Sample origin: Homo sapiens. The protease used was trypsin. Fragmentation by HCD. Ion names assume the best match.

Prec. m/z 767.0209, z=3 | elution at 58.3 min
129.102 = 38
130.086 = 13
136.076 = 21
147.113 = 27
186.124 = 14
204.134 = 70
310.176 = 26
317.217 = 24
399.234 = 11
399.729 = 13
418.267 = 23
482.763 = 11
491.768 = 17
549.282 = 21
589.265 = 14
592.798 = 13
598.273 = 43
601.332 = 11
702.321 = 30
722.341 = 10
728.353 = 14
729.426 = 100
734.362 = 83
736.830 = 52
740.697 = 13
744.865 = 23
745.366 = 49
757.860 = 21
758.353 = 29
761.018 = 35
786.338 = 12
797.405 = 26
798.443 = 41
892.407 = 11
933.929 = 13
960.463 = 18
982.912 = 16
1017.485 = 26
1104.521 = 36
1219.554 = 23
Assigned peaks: y1 +K at 147.11; y2 +G at 204.13; y3 +I at 317.22; y4 +T at 418.27; y7 +SYE at 797.41; y8 +Y at 960.46; y9 +G at 1017.49; y10 +S at 1104.52; y11 +D at 1219.55; y13(2+) +PS at 702.32; b3 +IER at 399.23; b5 +TT at 601.33; b6 +K at 729.43; b10(2+) at 598.27; y1-H2O at 129.10; y1-NH3 at 130.09; y2-H2O at 186.12; y14-H3PO4(2+) at 736.83; b7-H3PO4 at 798.44; b7-H3PO4(2+) at 399.73; b9-H3PO4(2+) at 491.77; b10-H3PO4(2+) at 549.28; b10-H2O(2+) at 589.27; b11-H3PO4(2+) at 592.80; b14-H2O(2+) at 786.34; b16-H3PO4(2+) at 892.41; b17-H2O(2+) at 982.91; precursor-H3PO4(3+) at 734.36; precursor-H2O(3+) at 761.02; immonium Y at 136.08
Possible identities:
- IERTTKS[Phospho]PSDSGYSYETIGK (0.99)
Mods: phosphorylation on S7; Calculated monoisotopic mass: 2298.0417 Da; Precursor error: -0.4 ppm; Share of listed intensity explained: 81%; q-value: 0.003; Organism: Homo sapiens; Order not fixed by the main ion series: I1-R3, P8-S9, S14-E16